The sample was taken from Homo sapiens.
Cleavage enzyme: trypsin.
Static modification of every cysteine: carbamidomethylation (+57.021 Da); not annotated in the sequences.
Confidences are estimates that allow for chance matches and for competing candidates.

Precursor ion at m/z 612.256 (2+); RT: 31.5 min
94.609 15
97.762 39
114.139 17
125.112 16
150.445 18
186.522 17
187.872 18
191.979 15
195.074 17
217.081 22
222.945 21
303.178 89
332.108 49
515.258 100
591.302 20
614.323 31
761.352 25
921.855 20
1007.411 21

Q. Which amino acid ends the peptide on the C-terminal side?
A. Arginine, written R.

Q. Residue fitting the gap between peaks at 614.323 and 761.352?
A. The gap equals 147.029 and corresponds to methionine (M) with oxidation, which has a residue mass of 147.035.

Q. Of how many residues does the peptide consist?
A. Residues: 10.

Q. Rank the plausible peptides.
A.
- TDDMM(ox)VPDQR, probability 95%

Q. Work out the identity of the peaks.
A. b2 217.081 | y2 303.178 | b3 332.108 | y4 515.258 | y5 614.323 | y6 761.352 | y8 1007.411

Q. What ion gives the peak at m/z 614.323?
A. At m/z 614.323 the ion is y5, which denotes the last 5 residues (VPDQR), charge 1+.

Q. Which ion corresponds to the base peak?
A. The peak at m/z 515.258 is assigned to y4, which represents the last 4 residues (PDQR), charge 1+.